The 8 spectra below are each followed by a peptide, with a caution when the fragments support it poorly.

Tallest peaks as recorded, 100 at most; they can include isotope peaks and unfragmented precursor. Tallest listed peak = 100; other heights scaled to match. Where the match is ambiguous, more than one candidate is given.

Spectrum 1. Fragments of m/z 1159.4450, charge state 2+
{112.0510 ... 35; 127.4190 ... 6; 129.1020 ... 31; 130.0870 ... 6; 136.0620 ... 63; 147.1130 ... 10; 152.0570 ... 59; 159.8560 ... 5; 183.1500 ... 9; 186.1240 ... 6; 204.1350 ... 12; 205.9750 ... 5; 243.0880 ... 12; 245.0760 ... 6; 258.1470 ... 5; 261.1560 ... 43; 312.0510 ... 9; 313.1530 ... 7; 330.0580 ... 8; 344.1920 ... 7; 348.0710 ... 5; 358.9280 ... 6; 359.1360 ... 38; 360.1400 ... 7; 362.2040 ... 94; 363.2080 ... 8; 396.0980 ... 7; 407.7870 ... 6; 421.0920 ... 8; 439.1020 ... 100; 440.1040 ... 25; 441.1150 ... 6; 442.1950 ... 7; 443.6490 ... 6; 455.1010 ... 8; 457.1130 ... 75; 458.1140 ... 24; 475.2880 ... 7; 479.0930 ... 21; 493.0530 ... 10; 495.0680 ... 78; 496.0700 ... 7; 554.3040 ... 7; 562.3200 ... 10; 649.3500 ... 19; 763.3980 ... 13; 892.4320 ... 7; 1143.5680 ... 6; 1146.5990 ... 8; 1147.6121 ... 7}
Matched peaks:
129.1020,y1-H2O
130.0870,y1-NH3
147.1130,y1
183.1500,a2
186.1240,y2-H2O
204.1350,y2
261.1560,y3
313.1530,int(PTN)
344.1920,y4-H2O
362.2040,y4
363.2080,y4 iso1
442.1950,int(PTNE)
475.2880,y5
562.3200,y6
649.3500,y7
763.3980,y8
892.4320,y9
Likeliest peptide: IPTNEDS[Phospho]DDDEDENSSITGGK
Assignment confidence: 0.75
Competing matches: IPT[Phospho]NEDSDDDEDENSSITGGK 0.15
Localization is not certain.

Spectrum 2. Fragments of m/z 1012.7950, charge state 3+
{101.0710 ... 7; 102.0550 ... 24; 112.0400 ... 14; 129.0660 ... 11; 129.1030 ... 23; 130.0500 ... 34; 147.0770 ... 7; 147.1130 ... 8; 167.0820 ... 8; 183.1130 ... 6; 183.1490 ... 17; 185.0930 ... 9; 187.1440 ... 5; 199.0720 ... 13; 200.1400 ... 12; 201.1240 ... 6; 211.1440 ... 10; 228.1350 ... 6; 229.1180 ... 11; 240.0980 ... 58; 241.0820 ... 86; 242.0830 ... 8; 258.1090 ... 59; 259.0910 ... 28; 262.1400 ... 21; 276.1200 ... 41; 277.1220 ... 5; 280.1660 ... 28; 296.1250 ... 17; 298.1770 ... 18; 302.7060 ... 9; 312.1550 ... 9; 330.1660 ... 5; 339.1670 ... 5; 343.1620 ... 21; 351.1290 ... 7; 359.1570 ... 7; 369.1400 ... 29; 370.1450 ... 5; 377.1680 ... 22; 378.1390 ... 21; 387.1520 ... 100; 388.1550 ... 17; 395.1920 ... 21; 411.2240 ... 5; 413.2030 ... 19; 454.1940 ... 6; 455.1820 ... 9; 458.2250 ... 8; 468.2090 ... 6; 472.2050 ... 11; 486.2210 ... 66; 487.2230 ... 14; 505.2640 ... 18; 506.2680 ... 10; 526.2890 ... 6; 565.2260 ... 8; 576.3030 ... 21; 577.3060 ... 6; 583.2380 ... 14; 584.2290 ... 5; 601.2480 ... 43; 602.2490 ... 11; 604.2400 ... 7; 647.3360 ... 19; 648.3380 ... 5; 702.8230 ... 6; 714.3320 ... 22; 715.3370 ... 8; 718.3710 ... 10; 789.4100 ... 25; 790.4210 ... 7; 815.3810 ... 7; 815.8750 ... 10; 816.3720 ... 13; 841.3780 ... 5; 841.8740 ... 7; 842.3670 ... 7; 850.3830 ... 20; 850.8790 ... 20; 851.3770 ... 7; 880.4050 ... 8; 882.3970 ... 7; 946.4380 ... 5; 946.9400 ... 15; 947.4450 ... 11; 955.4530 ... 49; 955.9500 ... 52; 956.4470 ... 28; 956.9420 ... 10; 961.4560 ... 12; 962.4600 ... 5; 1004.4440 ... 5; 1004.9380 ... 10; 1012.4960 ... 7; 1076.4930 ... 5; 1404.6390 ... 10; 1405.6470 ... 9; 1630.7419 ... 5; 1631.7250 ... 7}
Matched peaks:
101.0710,imm Q
102.0550,a1
129.1030,y1-H2O
130.0500,b1
147.1130,y1
183.1490,int(IP-CO)
200.1400,int(AK)
201.1240,int(DL-CO)
211.1440,int(IP)
228.1350,int(QV)
229.1180,int(DL)
240.0980,int(EQ-H2O)
241.0820,b2-H2O
242.0830,b2-H2O iso1
258.1090,int(EQ)
259.0910,b2
262.1400,y2
312.1550,int(DLT-H2O)
330.1660,int(DLT)
343.1620,int(QVD)
359.1570,a3
369.1400,b3-H2O
370.1450,b3-H2O iso1
377.1680,y3
387.1520,b3
388.1550,b3 iso1
458.2250,a4
468.2090,b4-H2O
472.2050,int(EQVD)
486.2210,b4
487.2230,b4 iso1
505.2640,y4
506.2680,y4 iso1
576.3030,y5
577.3060,y5 iso1
583.2380,b5-H2O
584.2290,b5-NH3
601.2480,b5
602.2490,b5 iso1
604.2400,int(PIS[Phospho]PE)
647.3360,y6
648.3380,y6 iso1
702.8230,y15++
714.3320,b6
715.3370,b6 iso1
718.3710,y7
789.4100,y8
815.3810,b7
815.8750,y17++
816.3720,y17++ iso1
850.3830,y18-H3PO4++
850.8790,y18-H3PO4++ iso1
851.3770,y18-H3PO4++ iso2
955.4530,y20-H3PO4++
955.9500,y20-H3PO4++ iso1
956.4470,y20-H3PO4++ iso2
956.9420,y20-H3PO4++ iso3
961.4560,y10
962.4600,y10 iso1
1004.4440,y20++
1004.9380,y20++ iso1
1404.6390,y15
1405.6470,y15 iso1
1630.7419,y17
Likeliest peptide: [Acetyl]-SEQVDLTTIPIS[Phospho]PEGGNTNGDAAAAKDDK
Assignment confidence: 0.99

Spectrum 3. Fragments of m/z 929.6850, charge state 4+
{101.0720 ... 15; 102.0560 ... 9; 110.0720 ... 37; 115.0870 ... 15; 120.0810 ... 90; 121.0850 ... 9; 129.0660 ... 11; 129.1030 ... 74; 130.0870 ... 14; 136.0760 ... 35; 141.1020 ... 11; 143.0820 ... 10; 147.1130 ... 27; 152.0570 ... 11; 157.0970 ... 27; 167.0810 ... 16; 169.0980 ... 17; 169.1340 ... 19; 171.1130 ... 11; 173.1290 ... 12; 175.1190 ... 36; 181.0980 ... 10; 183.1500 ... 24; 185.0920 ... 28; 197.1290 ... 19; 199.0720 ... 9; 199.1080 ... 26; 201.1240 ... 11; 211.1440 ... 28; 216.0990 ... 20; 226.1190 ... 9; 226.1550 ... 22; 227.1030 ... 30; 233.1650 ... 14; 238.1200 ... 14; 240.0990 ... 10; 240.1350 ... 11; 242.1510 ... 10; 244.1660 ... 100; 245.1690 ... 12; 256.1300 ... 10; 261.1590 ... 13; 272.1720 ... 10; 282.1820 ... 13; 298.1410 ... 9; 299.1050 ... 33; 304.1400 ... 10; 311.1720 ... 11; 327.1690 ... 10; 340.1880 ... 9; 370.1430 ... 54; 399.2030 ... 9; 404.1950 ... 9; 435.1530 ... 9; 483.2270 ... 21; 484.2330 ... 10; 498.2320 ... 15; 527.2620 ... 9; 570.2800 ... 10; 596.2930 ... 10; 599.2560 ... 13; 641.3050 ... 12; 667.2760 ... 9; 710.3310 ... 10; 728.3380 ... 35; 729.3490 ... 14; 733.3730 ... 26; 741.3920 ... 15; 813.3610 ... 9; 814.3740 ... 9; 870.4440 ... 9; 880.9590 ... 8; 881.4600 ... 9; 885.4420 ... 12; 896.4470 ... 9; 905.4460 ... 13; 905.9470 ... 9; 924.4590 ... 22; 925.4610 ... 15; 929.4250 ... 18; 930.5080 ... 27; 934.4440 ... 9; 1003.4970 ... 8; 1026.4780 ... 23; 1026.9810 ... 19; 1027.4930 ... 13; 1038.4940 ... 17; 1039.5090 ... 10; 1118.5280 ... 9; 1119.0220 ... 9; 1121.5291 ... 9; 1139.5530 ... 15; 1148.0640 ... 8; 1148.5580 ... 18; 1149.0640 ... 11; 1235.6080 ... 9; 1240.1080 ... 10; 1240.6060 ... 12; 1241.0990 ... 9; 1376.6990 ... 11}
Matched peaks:
102.0560,imm E
110.0720,imm H
120.0810,imm F
121.0850,imm F iso1
129.1030,y1-H2O
130.0870,y1-NH3
147.1130,y1
226.1550,y2-H2O
233.1650,a2
238.1200,int(PSA-H2O)
244.1660,y2
245.1690,y2 iso1
256.1300,int(PSA)
261.1590,b2
311.1720,int(PVN)
327.1690,int(PSAA)
404.1950,b7-H2O++
498.2320,int(PERD)
527.2620,b4
570.2800,b10++
641.3050,b5
710.3310,b6-H2O
728.3380,b6
741.3920,y6
924.4590,b8
925.4610,b8 iso1
1038.4940,b9
1121.5291,b10-H2O
1139.5530,b10
1148.0640,y21-H3PO4++
1148.5580,y21-H3PO4++ iso1
1149.0640,y21-H3PO4++ iso2
1240.1080,y23-H3PO4++
1240.6060,y23-H3PO4++ iso1
1241.0990,y23-H3PO4++ iso2
Likeliest peptide: IFEHNSPVNTPSPSAATEEISKNDLES[Phospho]PERDPK
Assignment confidence: 0.75
Competing matches: IFEHNSPVNTPSPSAATEEIS[Phospho]KNDLESPERDPK 0.05; anything else 0.20
Localization is not certain.

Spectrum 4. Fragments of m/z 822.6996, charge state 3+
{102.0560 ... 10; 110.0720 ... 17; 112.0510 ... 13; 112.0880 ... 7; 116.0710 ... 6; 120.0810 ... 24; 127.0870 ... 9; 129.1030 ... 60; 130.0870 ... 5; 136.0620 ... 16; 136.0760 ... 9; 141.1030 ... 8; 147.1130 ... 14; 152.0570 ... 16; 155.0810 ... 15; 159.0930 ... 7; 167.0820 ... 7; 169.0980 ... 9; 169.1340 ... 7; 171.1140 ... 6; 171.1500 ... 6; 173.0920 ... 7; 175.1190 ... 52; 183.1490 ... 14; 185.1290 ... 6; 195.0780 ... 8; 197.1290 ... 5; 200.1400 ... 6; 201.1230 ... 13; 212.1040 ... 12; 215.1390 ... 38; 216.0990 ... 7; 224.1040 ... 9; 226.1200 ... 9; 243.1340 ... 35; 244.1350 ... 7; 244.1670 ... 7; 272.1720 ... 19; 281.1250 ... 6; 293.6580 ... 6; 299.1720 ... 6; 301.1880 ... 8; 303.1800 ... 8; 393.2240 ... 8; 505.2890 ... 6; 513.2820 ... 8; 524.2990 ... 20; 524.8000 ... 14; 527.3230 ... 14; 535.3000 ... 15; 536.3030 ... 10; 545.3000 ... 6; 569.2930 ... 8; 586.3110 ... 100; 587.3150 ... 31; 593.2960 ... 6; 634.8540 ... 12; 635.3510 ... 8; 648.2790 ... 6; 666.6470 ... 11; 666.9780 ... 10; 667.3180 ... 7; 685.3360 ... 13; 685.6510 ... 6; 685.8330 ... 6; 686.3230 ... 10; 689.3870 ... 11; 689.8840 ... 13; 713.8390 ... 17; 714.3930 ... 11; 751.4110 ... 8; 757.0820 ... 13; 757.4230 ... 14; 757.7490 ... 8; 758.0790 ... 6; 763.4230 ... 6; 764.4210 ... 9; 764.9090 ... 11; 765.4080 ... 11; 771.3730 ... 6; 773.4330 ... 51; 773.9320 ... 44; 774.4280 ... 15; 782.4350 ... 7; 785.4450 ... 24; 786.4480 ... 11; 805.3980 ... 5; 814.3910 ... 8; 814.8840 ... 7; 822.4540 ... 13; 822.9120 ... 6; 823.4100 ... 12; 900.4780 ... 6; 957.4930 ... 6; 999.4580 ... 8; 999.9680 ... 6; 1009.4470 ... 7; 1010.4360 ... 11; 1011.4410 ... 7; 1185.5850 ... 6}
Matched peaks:
102.0560,imm E
112.0880,imm R-NH3
120.0810,imm F
159.0930,imm W
175.1190,y1
212.1040,int(GPG)
215.1390,a2
226.1200,int(AGP)
243.1340,b2
244.1350,b2 iso1
293.6580,y4++
303.1800,y2
393.2240,y6++
569.2930,y4-NH3
586.3110,y4
587.3150,y4 iso1
593.2960,y11++
685.3360,y13++
685.8330,y13++ iso1
713.8390,y14++
714.3930,y5
785.4450,y6
786.4480,y6 iso1
814.3910,y16++
900.4780,y7
957.4930,y8
999.4580,b11-H3PO4
1185.5850,y11
Likeliest peptide: IEAGPGS[Phospho]FSNGPSGGNGDAKPWQR
Assignment confidence: 0.90
Competing matches: IEAGPGSFS[Phospho]NGPSGGNGDAKPWQR 0.10
Localization is not certain.

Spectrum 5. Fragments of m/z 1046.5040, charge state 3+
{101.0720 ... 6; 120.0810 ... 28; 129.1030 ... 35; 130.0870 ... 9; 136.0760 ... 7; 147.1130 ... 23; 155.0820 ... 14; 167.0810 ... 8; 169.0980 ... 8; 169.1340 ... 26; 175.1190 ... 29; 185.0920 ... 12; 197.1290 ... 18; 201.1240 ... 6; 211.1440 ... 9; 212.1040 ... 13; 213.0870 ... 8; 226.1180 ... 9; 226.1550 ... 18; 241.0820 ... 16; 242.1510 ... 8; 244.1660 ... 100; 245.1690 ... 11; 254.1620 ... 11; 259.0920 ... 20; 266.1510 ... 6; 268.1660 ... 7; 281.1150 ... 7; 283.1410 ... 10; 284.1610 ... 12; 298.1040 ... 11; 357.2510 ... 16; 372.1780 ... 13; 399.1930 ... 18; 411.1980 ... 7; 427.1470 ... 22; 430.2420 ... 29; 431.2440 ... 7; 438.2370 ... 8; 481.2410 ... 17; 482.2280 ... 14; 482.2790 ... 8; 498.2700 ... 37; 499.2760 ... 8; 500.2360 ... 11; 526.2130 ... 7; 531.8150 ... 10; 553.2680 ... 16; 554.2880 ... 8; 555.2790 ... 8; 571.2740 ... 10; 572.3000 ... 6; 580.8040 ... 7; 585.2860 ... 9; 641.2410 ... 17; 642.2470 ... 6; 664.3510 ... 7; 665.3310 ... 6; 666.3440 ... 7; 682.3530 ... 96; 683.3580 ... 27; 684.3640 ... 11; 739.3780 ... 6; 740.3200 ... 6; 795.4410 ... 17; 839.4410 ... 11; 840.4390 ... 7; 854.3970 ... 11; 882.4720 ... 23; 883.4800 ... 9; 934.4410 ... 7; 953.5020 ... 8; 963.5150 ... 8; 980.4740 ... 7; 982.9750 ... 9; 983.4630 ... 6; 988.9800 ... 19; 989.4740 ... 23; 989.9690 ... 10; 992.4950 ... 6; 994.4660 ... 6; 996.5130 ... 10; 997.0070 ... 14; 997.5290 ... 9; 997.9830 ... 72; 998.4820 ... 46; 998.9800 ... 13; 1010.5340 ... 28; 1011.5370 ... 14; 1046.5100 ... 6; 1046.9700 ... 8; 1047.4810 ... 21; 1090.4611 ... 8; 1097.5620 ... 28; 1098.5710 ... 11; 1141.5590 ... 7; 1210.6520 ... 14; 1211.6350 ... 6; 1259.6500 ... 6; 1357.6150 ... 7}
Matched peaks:
167.0810,b2-H2O
175.1190,y1
185.0920,b2
266.1510,int(PVS-H2O)
268.1660,int(PGL)
283.1410,int(ANP)
284.1610,int(PVS)
481.2410,y4-NH3
498.2700,y4
499.2760,y4 iso1
500.2360,int(PVSDT)
571.2740,int(PVSDTA)
664.3510,y6-H2O
665.3310,y6-NH3
682.3530,y6
683.3580,y6 iso1
684.3640,y6 iso2
795.4410,y7
882.4720,y8
883.4800,y8 iso1
953.5020,y9
992.4950,b11-H3PO4
1010.5340,y10
1011.5370,y10 iso1
1046.5100,p+++
1090.4611,b11
1097.5620,y11
1098.5710,y11 iso1
1210.6520,y12
1259.6500,b14-H3PO4
1357.6150,b14
Likeliest peptide: SPS[Phospho]PGTLANANPGLPVSDTALSGASLPSPPER
Assignment confidence: 0.40
Competing matches: S[Phospho]PSPGTLANANPGLPVSDTALSGASLPSPPER 0.35; SPSPGT[Phospho]LANANPGLPVSDTALSGASLPSPPER 0.10
Localization is not certain.

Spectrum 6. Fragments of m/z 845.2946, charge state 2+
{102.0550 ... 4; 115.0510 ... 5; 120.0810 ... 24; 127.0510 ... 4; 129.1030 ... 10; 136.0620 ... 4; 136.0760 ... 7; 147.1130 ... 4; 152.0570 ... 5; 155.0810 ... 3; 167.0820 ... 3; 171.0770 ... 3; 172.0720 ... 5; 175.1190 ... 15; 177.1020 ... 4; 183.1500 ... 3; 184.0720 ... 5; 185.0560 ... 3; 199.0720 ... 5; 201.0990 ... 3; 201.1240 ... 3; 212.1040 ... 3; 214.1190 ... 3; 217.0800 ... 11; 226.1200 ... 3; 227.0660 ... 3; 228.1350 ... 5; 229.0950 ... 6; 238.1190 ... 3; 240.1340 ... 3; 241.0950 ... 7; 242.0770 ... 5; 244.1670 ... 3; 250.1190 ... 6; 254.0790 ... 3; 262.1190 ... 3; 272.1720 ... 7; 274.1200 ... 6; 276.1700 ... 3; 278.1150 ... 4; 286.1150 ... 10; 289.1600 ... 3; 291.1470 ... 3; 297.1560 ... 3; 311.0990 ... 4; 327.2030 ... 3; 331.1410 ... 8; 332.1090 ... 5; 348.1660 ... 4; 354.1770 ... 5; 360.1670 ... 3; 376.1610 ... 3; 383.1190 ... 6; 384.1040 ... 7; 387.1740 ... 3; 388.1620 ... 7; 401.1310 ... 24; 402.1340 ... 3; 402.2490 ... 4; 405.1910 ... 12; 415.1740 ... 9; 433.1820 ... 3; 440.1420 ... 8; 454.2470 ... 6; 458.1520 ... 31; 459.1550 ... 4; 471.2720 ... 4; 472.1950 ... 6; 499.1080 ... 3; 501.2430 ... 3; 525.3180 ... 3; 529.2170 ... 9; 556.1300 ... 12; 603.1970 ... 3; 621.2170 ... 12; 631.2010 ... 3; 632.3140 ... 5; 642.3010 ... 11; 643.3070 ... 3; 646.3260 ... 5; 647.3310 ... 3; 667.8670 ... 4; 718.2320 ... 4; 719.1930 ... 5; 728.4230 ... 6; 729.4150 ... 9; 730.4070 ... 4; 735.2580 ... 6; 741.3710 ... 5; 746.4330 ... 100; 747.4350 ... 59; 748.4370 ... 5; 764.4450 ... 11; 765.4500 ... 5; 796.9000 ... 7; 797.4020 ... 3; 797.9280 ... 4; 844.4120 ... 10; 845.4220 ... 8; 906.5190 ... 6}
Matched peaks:
102.0550,imm E
115.0510,b2
120.0810,imm F
136.0760,imm Y
172.0720,b3
201.0990,a4
217.0800,y2-H3PO4
228.1350,int(GGL)
229.0950,b4
262.1190,int(GGF)
286.1150,b5
327.2030,int(LVN)
332.1090,y3-H3PO4
405.1910,a6
415.1740,b6-H2O
433.1820,b6
472.1950,b7-H2O
499.1080,y4-H3PO4
529.2170,b8-H2O
556.1300,y5-H3PO4
642.3010,b9-H2O
643.3070,b9-H2O iso1
719.1930,y6-H3PO4
741.3710,b10-H2O
Likeliest peptide: GGGGGFGGLVNYGS[Phospho]DS[Phospho]E
Assignment confidence: 0.90

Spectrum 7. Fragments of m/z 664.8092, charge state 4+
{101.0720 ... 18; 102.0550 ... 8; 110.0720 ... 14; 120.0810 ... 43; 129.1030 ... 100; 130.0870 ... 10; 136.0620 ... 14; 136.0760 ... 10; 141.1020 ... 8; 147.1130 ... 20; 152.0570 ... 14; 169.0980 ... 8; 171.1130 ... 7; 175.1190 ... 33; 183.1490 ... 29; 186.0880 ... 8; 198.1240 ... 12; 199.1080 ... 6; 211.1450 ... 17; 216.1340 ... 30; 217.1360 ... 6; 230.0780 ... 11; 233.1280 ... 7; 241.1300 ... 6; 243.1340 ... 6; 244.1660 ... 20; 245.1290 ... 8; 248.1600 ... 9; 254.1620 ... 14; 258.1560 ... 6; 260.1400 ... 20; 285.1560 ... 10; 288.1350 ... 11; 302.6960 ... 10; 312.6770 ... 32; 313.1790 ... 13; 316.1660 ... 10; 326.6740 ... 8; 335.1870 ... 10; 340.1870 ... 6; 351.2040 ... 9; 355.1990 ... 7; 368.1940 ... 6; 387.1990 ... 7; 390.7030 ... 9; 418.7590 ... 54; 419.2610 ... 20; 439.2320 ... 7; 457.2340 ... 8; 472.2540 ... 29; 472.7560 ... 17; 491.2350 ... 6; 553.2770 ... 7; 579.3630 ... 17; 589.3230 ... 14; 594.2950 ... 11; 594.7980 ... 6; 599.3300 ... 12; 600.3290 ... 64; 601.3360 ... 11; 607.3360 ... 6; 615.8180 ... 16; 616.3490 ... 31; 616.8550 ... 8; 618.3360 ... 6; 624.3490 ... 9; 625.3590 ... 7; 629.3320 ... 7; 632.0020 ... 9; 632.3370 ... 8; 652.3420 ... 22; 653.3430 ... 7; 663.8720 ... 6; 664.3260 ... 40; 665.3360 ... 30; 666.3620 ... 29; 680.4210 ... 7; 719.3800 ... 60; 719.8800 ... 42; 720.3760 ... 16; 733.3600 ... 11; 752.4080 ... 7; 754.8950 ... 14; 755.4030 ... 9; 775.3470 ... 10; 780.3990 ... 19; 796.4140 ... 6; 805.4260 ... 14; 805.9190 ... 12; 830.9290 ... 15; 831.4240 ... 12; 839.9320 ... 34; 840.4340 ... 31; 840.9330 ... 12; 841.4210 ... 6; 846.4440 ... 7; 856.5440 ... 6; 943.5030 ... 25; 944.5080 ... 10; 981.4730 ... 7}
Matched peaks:
101.0720,imm Q
102.0550,imm E
110.0720,imm H
129.1030,y1-H2O
130.0870,y1-NH3
147.1130,y1
241.1300,b2-NH3
244.1660,y2
258.1560,b2
326.6740,b6-H3PO4++
355.1990,y3-NH3
387.1990,b3
390.7030,b7-H3PO4++
439.2320,b8-H3PO4++
491.2350,y9++
553.2770,b5-H3PO4
629.3320,y6
652.3420,b6-H3PO4
653.3430,b6-H3PO4 iso1
780.3990,b7-H3PO4
839.9320,b15-H3PO4++
840.4340,b15-H3PO4++ iso1
840.9330,b15-H3PO4++ iso2
981.4730,y9
Likeliest peptide: TREPS[Phospho]VQPLESELETNHAADQPK
Assignment confidence: 0.99

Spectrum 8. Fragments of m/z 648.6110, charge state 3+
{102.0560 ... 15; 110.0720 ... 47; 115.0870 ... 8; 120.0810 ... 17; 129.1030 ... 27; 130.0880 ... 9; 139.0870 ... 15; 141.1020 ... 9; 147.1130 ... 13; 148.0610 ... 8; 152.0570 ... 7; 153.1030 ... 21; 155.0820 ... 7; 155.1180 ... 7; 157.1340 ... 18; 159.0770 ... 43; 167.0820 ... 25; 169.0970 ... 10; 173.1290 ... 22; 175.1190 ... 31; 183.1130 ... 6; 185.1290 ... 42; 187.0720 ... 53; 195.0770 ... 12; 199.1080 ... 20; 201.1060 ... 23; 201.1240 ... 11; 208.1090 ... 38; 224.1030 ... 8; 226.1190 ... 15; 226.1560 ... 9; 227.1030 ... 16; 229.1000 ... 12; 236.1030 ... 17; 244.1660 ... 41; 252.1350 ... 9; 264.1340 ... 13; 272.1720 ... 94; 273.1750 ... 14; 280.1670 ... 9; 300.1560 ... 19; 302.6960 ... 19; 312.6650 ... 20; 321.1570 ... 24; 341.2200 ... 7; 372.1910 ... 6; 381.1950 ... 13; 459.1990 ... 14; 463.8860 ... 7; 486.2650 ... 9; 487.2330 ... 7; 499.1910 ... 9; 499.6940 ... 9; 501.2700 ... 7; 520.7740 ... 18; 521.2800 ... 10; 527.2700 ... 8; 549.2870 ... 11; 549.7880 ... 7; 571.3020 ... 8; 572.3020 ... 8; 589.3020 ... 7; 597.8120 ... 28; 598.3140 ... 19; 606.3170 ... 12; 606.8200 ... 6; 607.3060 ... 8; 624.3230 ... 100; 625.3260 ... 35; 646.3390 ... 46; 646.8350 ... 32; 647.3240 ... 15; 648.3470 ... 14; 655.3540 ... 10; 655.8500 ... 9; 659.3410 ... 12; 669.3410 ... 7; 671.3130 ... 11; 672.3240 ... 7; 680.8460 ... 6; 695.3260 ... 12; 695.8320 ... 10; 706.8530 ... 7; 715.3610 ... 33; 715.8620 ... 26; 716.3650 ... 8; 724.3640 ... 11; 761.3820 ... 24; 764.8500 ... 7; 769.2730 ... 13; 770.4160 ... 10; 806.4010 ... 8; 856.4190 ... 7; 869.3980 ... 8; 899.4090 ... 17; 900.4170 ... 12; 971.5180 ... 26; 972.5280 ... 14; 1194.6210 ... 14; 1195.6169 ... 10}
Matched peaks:
110.0720,imm H
159.0770,a2
175.1190,y1
187.0720,b2
520.7740,y8++
521.2800,y8++ iso1
549.2870,y9++
549.7880,y9++ iso1
856.4190,y6
Likeliest peptide: ADQGGS[Phospho]NHGIARTS[Phospho]RTR
Assignment confidence: 0.55
Competing matches: ADQGGS[Phospho]NHGIART[Phospho]SRTR 0.30; anything else 0.15
Localization is not certain.

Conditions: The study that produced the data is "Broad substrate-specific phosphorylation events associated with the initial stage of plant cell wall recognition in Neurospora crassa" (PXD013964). The sample comes from Neurospora crassa. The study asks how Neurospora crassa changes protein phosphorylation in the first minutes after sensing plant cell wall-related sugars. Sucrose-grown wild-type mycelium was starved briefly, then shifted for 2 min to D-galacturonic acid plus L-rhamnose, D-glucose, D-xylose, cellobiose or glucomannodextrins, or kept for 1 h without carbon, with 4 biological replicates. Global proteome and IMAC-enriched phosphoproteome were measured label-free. Proteins were subjected to digestion with trypsin. Instrument = Q Exactive.